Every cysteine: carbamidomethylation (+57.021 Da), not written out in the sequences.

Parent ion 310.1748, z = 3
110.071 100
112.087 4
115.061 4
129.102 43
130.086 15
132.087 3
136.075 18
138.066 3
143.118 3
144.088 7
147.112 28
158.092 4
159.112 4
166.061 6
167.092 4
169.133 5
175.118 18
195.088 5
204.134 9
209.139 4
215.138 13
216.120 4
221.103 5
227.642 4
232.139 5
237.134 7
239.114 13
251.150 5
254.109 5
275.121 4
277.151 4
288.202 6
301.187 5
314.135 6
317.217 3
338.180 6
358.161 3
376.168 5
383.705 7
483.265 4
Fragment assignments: 147.112 is y1, 204.134 is y2, 317.217 is y3, 159.112 is y3^2, 227.642 is y4^2, 277.151 is y7^3, 237.134 is b2, 338.180 is b3, 129.102 is y1-H2O, 130.086 is y1-NH3, 209.139 is a2, 221.103 is internal HT-H2O, 239.114 is internal HT, 251.150 is internal HL, 110.071 is immonium H
Candidate: VHTHHLGK
Estimated probability: 99%
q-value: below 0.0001
Measured neutral mass: 927.503 Da

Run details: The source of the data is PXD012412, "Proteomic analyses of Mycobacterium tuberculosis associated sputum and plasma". The study covers Mycobacterium tuberculosis and Homo sapiens. The protein sample was treated with trypsin for digestion. Acquired on Q Exactive with HCD.